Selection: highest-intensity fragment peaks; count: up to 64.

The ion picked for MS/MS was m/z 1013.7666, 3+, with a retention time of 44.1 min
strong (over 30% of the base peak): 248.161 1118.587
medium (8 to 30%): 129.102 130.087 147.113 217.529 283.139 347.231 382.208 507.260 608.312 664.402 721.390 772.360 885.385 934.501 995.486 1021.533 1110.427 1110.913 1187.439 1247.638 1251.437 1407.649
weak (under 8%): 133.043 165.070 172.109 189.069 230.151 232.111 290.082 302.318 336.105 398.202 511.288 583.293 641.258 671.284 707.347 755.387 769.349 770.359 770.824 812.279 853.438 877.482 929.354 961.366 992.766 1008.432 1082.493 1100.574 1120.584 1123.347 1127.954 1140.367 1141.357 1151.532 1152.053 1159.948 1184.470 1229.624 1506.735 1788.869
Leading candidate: GMM[Oxidation]C[Carbamidomethyl]QDHSC[Carbamidomethyl]KPGQVC[Carbamidomethyl]EPSGGVLTC[Carbamidomethyl]VTK (fairly confident, 90%); or GM[Oxidation]MC[Carbamidomethyl]QDHSC[Carbamidomethyl]KPGQVC[Carbamidomethyl]EPSGGVLTC[Carbamidomethyl]VTK (doubtful, 10%)
Monoisotopic mass: 3038.2847 Da | Matched intensity: 71% | Bond coverage: 18 of 26
Fragment ions under the best match: y1-H2O (129.102), y1-NH3 (130.087), imm C(cam) (133.043), y1 (147.113), b2 (189.069), y2-H2O (230.151), y2 (248.161), internal PGQ (283.139), internal C[Carbamidomethyl]E (290.082), b3 (336.105), y3 (347.231), internal PGQV (382.208), internal PSGGV (398.202), y4 (507.260), internal PSGGVL (511.288), y5 (608.312), internal PGQVC[Carbamidomethyl]E (671.284), y6 (721.390), b7-CH4SO (812.279), y8 (877.482), y9 (934.501), b16^2+ (961.366), y10 (1021.533), y11-H2O (1100.574), b20^2+ (1110.427), y11 (1118.587), b9 (1123.347), b21^2+ (1159.948), b10-CH4SO (1187.439), y12-H2O (1229.624), y12 (1247.638), b10 (1251.437), y13 (1407.649), y14 (1506.735), y17 (1788.869)

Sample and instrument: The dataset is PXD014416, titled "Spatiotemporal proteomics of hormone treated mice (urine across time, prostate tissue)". The biological material was derived from Mus musculus. Sample details: material: prostate; treatment: untreated; time: 8 weeks. Digestion was done with trypsin. The fragmentation method was HCD, and the measurements were made on Q Exactive.